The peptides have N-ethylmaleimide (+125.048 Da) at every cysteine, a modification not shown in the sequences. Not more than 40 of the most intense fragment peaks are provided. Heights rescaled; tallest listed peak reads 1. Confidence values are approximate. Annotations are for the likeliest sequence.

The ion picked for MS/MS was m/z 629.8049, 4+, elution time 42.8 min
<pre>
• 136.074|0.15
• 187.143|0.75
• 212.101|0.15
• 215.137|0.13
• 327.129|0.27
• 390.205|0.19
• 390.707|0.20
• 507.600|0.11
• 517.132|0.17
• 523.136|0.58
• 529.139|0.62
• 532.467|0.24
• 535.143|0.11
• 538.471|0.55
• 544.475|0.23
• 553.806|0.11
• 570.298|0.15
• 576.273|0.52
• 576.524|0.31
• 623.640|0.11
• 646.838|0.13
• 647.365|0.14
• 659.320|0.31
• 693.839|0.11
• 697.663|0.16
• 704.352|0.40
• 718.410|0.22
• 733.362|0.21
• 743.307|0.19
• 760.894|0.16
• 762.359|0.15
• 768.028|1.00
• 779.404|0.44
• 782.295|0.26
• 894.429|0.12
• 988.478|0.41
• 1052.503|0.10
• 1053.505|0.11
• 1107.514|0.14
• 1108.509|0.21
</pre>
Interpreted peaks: y8 at 718.410, y14++ at 646.838, y15++ +N(+0.98) at 704.352, y16++ +L at 760.894, y16+++ at 507.600, y20++ at 988.478, y20+++ at 659.320, y21+++ +D at 697.663, y23+++ +PN at 768.028, y23++++ at 576.273, b2 +TI at 215.137, a2 at 187.143, int(PND) at 327.129, y23++++ 13C at 576.524
Possible identities:
- TIPNDPDQDLN(+0.98)GHGSHVAGTIASAK	90%
Elemental formula: C105H166N32O40 | Theoretical neutral mass: 2515.1939 Da | Precursor error: -1.4 ppm | Explained intensity: 46% | Residues the ladder does not order: T1-I2, P3-N4, P6-D9, G12-V17, A18-K25

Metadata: Species listed for the study: Yarrowia lipolytica and Rhodotorula toruloides. Cryomilled cells lysed in SDS, reduced, NEM-alkylated, methanol-chloroform precipitated, UPS2 spiked, LysC/trypsin digested, medium-pH reverse-phase fractionated into 24 fractions; label-free DDA on nLC-1200 with Orbitrap Fusion Lumos, 90-min gradient. Recorded for this sample: strain: IFO0880; material: cells; method: label-free data-dependent acquisition, Orbitrap Fusion Lumos. Protein cleavage by trypsin. MS/MS fragmentation: HCD.